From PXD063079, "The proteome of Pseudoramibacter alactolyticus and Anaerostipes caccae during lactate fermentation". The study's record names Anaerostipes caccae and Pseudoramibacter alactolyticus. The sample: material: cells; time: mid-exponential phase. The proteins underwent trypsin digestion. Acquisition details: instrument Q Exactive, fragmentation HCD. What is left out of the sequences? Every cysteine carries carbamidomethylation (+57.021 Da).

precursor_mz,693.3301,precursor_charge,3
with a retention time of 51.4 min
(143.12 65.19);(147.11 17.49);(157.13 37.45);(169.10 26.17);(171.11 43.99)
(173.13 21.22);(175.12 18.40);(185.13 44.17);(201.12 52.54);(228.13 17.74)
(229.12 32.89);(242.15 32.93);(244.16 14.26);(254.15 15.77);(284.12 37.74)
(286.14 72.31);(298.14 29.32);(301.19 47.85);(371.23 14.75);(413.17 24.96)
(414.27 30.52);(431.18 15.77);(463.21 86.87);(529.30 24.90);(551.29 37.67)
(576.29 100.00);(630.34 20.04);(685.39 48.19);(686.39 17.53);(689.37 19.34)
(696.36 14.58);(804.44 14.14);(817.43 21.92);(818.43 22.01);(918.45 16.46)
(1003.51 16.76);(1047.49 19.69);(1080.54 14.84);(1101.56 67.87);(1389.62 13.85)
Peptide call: AIGVSNFGEGDIDNILGACR, probability 90%
Mods: only the fixed ones; Monoisotopic mass: 2076.9899 Da; Error: -10.3 ppm; Explained intensity: 34%; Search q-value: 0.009; Organism: Pseudoramibacter alactolyticus; Measured neutral mass: 2076.968 Da
Explained peaks: 157.13 (a2) | 175.12 (y1) | 185.13 (b2) | 242.15 (b3) | 286.14 (int. GDI) | 463.21 (y4) | 576.29 (y5) | 689.37 (b7) | 918.45 (y8) | 1389.62 (b14)